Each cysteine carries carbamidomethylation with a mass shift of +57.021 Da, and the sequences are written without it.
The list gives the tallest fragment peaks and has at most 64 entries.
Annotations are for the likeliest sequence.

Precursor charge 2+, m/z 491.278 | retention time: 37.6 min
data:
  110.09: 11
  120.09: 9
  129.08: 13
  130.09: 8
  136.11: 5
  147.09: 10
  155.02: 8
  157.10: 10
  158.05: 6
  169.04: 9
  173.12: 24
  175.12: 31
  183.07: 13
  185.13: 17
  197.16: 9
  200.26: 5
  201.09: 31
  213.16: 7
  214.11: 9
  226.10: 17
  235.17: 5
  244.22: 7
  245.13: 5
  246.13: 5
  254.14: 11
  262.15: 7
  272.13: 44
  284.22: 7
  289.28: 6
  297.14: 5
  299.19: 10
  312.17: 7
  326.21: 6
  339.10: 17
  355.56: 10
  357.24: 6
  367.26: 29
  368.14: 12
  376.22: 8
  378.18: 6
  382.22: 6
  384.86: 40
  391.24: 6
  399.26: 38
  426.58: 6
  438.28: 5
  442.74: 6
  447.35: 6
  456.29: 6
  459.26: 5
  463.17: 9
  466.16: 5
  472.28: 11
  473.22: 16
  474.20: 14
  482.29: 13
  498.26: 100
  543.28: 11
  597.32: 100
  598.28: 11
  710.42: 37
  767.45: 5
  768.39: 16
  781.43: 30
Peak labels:
y1 +R	175.12
y2 +H	312.17
y3 +S	399.26
y4 +V	498.26
y5 +V	597.32
y5++	299.19
y6 +L	710.42
y7 +A	781.43
y7++	391.24
b2 +EA	201.09
b3 +A	272.13
y1-H2O	157.10
b2-H2O	183.07
b3-H2O	254.14
b4-H2O	367.26
b5-H2O	466.16
a2	173.12
a3	244.22
a4	357.24
a5	456.29
precursor-H2O++	482.29
imm H	110.09
y5 isotope	598.28
Possible identities: {"EAALVVSHR": "high, 99%"}
PTMs: none | Molecular formula: C42H72N14O13 | Monoisotopic mass: 980.5403 Da | Share of listed intensity explained: 60% | Backbone bonds with an ion: 7 of 8 | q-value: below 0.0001 | Protein match: Uncharacterized protein (SPN3US_0022, G5DEB5)

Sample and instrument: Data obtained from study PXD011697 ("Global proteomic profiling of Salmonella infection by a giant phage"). Source organism: Salmonella phage SPN3US. The sample: material: cells; medium: M9CA medium with glucose. The digestion used trypsin. Acquisition instrument: Orbitrap Fusion Lumos. The fragment scans are low resolution (about ±0.5 m/z).